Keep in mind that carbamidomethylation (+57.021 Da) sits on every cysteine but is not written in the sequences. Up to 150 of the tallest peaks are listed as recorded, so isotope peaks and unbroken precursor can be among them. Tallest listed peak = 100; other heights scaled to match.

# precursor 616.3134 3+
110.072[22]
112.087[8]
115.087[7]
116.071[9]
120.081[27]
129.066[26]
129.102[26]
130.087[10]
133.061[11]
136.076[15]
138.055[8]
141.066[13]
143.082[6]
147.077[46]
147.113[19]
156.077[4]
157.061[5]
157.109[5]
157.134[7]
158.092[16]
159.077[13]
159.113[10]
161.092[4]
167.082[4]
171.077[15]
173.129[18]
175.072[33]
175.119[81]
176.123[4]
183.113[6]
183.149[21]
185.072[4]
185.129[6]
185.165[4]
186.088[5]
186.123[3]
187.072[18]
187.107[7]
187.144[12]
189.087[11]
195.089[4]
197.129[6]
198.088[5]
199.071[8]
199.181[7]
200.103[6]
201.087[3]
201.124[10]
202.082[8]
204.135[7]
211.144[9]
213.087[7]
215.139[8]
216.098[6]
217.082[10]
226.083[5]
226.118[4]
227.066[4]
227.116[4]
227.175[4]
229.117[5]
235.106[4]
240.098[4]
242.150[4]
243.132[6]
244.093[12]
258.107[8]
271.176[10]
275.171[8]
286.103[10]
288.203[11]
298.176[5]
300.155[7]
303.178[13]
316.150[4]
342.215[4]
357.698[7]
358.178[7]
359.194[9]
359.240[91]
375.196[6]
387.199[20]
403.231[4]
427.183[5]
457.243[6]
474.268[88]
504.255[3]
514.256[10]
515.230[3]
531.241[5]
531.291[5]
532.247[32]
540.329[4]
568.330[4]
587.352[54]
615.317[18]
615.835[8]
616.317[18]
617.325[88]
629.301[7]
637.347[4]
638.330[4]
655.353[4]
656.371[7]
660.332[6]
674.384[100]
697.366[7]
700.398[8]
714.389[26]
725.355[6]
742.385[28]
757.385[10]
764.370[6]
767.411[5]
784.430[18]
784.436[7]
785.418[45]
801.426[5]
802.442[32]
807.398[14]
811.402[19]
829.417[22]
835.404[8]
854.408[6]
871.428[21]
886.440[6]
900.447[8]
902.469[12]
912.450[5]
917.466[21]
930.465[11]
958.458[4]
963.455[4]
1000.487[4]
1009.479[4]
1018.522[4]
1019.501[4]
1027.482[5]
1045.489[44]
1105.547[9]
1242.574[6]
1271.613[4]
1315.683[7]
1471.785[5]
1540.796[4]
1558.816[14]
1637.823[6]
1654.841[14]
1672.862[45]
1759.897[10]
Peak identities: 175.119 y1 +R, 288.203 y2 +L, 359.240 y3 +A, 474.268 y4 +D, 587.352 y5 +I, 674.384 y6 +S, 802.442 y7 +Q, 917.466 y8 +D, 1018.522 y9 +T, 1105.547 y10 +S, 1315.683 y12 +PI, 1471.785 y13 +R, 1558.816 y14 +S, 1672.862 y15 +N, 1759.897 y16 +S, 175.072 b2 +SS, 532.247 b5 +NSR, 629.301 b6 +P, 742.385 b7 +I, 829.417 b8 +S, 930.465 b9 +T, 1045.489 b10 +D, 157.109 y1-H2O, 158.092 y1-NH3, 271.176 y2-NH3, 342.215 y3-NH3, 457.243 y4-NH3, 656.371 y6-H2O, 784.430 y7-H2O, 785.418 y7-NH3, 900.447 y8-NH3, 1540.796 y14-H2O, 1654.841 y15-H2O, 157.061 b2-H2O, 725.355 b7-NH3, 811.402 b8-H2O, 912.450 b9-H2O, 1027.482 b10-H2O, 1242.574 b12-H2O, 147.077 a2, 504.255 a5, 714.389 a7, 801.426 a8, 902.469 a9, 616.317 precursor³⁺, 157.134 int. AL-CO, 159.077 int. DA-CO, 161.092 int. ST-CO, 171.077 int. ST-H2O, 173.129 int. IS-CO, 183.113 int. IS-H2O, 183.149 int. PI-CO, 185.129 int. AL, 187.072 int. DA, 189.087 int. ST, 198.088 int. QS-H2O, 199.071 int. TD-H2O, 201.124 int. IS, 202.082 int. SN, 211.144 int. PI, 216.098 int. QS, 217.082 int. TD, 229.117 int. ID, 244.093 int. DQ, 298.176 int. PIS, 300.155 int. IDA, 316.150 int. SID, 112.087 R-NH3 immonium, 176.123 y1+i
Suggested sequence: SSNSRPISTDQSIDALR (prob. 99%)
Modifications: none
Chemical formula: C74H127N25O30
Monoisotopic mass: 1845.9181 Da
Intensity explained: 64%
Bond coverage: 16 of 16
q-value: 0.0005
Order taken from the database: none

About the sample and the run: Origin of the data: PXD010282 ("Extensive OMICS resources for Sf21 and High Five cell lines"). Species in the dataset: Spodoptera frugiperda and Trichoplusia ni. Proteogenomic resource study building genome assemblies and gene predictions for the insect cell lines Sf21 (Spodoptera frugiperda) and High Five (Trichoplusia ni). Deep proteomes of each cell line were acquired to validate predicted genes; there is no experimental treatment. Proteins were proteolysed with trypsin. Multiply charged fragments may be listed at their singly charged m/z, since the data were charge-deconvoluted.